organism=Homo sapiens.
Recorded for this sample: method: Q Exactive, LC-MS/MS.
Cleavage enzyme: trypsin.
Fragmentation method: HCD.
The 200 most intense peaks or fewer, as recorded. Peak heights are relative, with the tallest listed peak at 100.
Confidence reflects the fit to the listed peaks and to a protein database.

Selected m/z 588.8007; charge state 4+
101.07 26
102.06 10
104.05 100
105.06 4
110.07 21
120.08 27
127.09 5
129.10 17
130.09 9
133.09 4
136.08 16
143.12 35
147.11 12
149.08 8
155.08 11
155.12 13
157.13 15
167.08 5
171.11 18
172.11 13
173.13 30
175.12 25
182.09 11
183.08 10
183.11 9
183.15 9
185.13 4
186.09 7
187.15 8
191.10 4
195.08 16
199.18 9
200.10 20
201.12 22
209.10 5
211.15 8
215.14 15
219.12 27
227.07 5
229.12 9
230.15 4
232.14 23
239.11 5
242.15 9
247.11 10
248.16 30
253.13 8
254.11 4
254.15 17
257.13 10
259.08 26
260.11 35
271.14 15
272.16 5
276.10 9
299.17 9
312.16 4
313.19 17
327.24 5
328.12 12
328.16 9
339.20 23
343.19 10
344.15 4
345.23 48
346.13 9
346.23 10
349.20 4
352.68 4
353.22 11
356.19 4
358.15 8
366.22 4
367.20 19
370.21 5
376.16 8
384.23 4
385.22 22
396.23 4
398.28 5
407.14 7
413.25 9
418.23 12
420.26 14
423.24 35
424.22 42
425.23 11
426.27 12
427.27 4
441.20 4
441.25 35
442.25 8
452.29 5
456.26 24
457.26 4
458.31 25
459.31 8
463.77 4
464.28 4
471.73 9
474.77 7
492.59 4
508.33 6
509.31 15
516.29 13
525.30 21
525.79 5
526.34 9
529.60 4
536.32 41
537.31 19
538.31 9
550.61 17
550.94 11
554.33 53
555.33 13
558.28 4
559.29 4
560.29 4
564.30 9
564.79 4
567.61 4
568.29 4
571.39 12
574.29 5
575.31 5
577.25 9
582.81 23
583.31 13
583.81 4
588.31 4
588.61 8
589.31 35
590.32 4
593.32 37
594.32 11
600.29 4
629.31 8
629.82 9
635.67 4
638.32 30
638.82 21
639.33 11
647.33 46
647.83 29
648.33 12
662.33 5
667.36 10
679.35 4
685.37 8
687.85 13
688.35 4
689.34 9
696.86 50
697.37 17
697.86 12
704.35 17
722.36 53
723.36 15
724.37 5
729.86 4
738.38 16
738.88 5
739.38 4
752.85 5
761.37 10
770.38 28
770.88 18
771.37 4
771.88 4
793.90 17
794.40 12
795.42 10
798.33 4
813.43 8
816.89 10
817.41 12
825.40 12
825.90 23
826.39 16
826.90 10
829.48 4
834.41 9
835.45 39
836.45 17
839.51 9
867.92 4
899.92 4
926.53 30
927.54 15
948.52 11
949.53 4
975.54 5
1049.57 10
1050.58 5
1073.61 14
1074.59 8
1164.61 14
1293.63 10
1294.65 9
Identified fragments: {"147.11": "y1 +K", "248.16": "y2 +T", "385.22": "y3 +H", "456.26": "y4 +A", "593.32": "y5 +H", "722.36": "y6 +E", "835.45": "y7 +I", "418.23": "y7^2+", "948.52": "y8 +L", "474.77": "y8^2+", "1049.57": "y9 +T", "525.30": "y9^2+", "1164.61": "y10 +D", "582.81": "y10^2+", "647.33": "y11^2+ +E", "696.86": "y12^2+ +V", "770.38": "y13^2+ +M[Oxidation]", "834.41": "y14^2+ +Q", "899.92": "y15^2+ +M", "600.29": "y15^3+", "200.10": "b2 +QA", "271.14": "b3 +A", "384.23": "b4 +L", "441.25": "b5 +G", "554.33": "b6 +I", "685.37": "b7 +M", "813.43": "b8 +Q", "129.10": "y1-H2O", "130.09": "y1-NH3", "230.15": "y2-H2O", "575.31": "y5-H2O", "704.35": "y6-H2O", "352.68": "y6-H2O^2+", "516.29": "y9-H2O^2+", "638.32": "y11-H2O^2+", "687.85": "y12-H2O^2+", "738.38": "y13-CH4SO^2+", "761.37": "y13-H2O^2+", "825.40": "y14-H2O^2+", "825.90": "y14-NH3^2+", "182.09": "b2-H2O", "183.08": "b2-NH3", "253.13": "b3-H2O", "254.11": "b3-NH3", "366.22": "b4-H2O", "367.20": "b4-NH3", "423.24": "b5-H2O", "424.22": "b5-NH3", "536.32": "b6-H2O", "667.36": "b7-H2O", "795.42": "b8-H2O", "101.07": "a1", "172.11": "a2", "413.25": "a5", "526.34": "a6", "143.12": "int LG-CO", "157.13": "int AL-CO", "171.11": "int LG", "185.13": "int AL", "187.15": "int TL-CO", "201.12": "int VE-CO", "209.10": "int HA", "215.14": "int TL", "219.12": "int M[Oxidation]V-CO", "229.12": "int VE", "239.11": "int HT", "242.15": "int ALG", "247.11": "int M[Oxidation]V", "260.11": "int MQ", "276.10": "int QM[Oxidation]", "313.19": "int AALG", "328.12": "int EDT-H2O", "344.15": "int VED", "346.13": "int EDT", "358.15": "int M[Oxidation]VE-H2O", "376.16": "int M[Oxidation]VE", "407.14": "int MQM[Oxidation]", "102.06": "Imm-E", "104.05": "Imm-M", "110.07": "Imm-H", "105.06": "Imm-M isotope", "425.23": "b5-NH3 isotope", "442.25": "b5 isotope", "457.26": "y4 isotope", "525.79": "y9^2+ isotope", "555.33": "b6 isotope", "583.31": "y10^2+ isotope", "583.81": "y10^2+ 2nd isotope", "594.32": "y5 isotope", "638.82": "y11-H2O^2+ isotope", "639.33": "y11-H2O^2+ 2nd isotope", "647.83": "y11^2+ isotope", "648.33": "y11^2+ 2nd isotope", "688.35": "y12-H2O^2+ isotope", "697.37": "y12^2+ isotope", "723.36": "y6 isotope", "738.88": "y13-CH4SO^2+ isotope", "739.38": "y13-CH4SO^2+ 2nd isotope", "836.45": "y7 isotope", "949.53": "y8 isotope"}
Top candidate: QAALGIMQM[Oxidation]VEDTLIEHAHTK
Conf.: very high, 99%
Modifications: oxidation on M9 | Chemical formula: C100H166N28O33S2 | Calculated monoisotopic mass: 2351.1614 Da | Bonds covered: 19 of 20 | Observed mass: 2351.174 Da